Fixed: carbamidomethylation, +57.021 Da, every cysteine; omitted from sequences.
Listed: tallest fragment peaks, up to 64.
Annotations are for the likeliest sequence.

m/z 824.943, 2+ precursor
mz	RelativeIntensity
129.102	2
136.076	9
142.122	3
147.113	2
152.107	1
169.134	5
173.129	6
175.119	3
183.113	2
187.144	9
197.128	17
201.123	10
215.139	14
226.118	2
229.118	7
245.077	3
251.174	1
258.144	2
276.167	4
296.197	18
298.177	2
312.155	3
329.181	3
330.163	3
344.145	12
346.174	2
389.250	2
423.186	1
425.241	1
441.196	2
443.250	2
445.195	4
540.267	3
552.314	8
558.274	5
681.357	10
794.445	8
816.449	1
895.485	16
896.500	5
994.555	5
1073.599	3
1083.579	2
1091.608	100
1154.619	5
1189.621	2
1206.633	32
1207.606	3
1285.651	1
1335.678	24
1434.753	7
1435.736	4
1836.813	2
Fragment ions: {"y1": 175.12, "y2": 276.17, "y3": 389.25, "y4": 552.31, "y5": 681.36, "y6": 794.45, "y7": 895.49, "y8": 994.56, "y9": 1091.61, "y10": 1206.63, "y11": 1335.68, "y12": 1434.75, "b2": 215.14, "b4": 443.25, "b5": 558.27, "y9-H2O": 1073.60, "y10-NH3": 1189.62, "b2-H2O": 197.13, "b3-H2O": 296.20, "b4-H2O": 425.24, "b5-H2O": 540.27, "a2": 187.14, "int(TV-CO)": 173.13, "int(TV-H2O)": 183.11, "int(TV)": 201.12, "int(VE)": 229.12, "int(ED)": 245.08, "int(PVT)": 298.18, "int(DPV)": 312.16, "int(TVE)": 330.16, "int(VED)": 344.15, "int(VEDP)": 441.20, "int(TVED)": 445.20, "Y immonium": 136.08}
Putative peptide: LTVEDPVTLEYITR (confident)
Elemental formula: C74H121N17O25 | Theoretical neutral mass: 1647.8720 Da | Intensity explained: 89% | Cleavages seen: 12 of 13 | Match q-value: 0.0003 | Source protein: Proteasome subunit alpha type (NEMVEDRAFT_v1g179894, A7RMQ8) | Location: 98-111 | Measured neutral mass: 1647.871 Da

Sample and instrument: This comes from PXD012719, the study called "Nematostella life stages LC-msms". Taxonomy: Nematostella vectensis. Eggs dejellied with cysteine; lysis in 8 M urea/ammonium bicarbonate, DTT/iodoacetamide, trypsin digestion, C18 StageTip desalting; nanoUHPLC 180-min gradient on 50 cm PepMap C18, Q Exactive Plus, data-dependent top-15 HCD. Proteins were proteolysed with trypsin. Fragment peaks have been charge-reduced to 1+ wherever their charge could be determined.